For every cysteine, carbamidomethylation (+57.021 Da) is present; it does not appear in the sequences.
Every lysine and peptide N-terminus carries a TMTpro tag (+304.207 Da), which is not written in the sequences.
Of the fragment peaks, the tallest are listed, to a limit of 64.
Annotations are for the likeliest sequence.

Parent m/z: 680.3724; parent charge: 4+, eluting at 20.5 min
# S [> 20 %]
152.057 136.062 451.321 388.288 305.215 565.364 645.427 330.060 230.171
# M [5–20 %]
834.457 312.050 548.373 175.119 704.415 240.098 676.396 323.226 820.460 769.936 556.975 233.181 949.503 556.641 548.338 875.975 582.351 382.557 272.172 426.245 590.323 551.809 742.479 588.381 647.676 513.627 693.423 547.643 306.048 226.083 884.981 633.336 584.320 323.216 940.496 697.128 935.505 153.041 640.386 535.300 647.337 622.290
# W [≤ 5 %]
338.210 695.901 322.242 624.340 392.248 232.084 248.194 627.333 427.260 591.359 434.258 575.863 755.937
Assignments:
451.321 y1
305.215 tag ion
565.364 y2
834.457 b8 2+
704.415 b6 2+
676.396 y3-NH3
769.936 b7 2+
556.975 b8 3+ 13C
949.503 b10 2+
556.641 b8 3+
548.338 y2-NH3
875.975 b9-H2O 2+
590.323 b9 3+
513.627 b7 3+
693.423 y3
884.981 b9 2+
633.336 b10 3+
940.496 b10-H2O 2+
640.386 b5 2+
695.901 b6-NH3 2+
427.260 b5 3+
575.863 b4 2+
Assignment: RKQEEQMETEQQNK
Confidence in the match: high
Modified residues: only the fixed ones | Error: +0.6 ppm | Intensity explained: 34% | Backbone bonds with an ion: 10 of 13 | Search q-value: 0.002 | Protein: PC4 and SFRS1-interacting protein (Psip1, Q99JF8) | Observed mass: 2717.460 Da

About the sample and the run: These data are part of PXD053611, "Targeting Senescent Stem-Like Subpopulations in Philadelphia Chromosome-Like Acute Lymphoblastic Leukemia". Taxonomy: Mus musculus. Sample details: run type: fraction series; material: leukemia cells from xenograft; health: CRLF2-rearranged Ph-like B-cell acute lymphoblastic leukemia; treatment: ruxolitinib in vivo; extract: TiO2 phosphopeptide enrichment; mixed channels: ruxolitinib 0, 3, 7, 28, 56 days in two xenograft models; fraction: 3. Enzyme used for proteolysis: trypsin. Instrument: Q Exactive HF, HCD.